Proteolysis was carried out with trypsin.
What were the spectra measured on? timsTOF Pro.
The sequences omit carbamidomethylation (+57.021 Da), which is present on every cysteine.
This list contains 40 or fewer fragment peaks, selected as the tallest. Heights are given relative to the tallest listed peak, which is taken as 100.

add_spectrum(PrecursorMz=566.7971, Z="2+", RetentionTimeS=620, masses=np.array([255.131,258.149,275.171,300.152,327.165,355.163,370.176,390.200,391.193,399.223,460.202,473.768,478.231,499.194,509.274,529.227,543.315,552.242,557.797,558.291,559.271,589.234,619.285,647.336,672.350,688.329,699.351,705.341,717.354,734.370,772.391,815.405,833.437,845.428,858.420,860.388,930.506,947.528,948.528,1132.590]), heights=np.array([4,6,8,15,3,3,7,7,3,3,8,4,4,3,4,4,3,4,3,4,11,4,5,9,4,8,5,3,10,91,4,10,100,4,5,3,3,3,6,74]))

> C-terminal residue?
Lysine, K.

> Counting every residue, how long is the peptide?
Peptide length = 10 residues.

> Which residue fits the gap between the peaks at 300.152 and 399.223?
The difference is 99.071, which corresponds to valine (V), residue mass 99.068.

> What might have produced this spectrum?
DAIVSEKDQK 99%

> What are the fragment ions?
ion	m/z
y(2)	275.171
y(3)	390.200
y(5)	647.336
y(6)	734.370
y(7)	833.437
y(8)(2+)	473.768
y(9)(2+)	509.274
b(3)	300.152
b(4)	399.223
b(8)	858.420
y(2)-NH3	258.149
parent-H2O(2+)	557.797
parent-NH3(2+)	558.291
parent	1132.590
SEKD internal	460.202

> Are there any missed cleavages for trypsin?
1 in total, after K7.

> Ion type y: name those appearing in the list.
y2, y3, y5, y6, y7, y8 and y9.

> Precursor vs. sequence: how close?
Theoretical m/z 566.7959; mass error +2.2 ppm.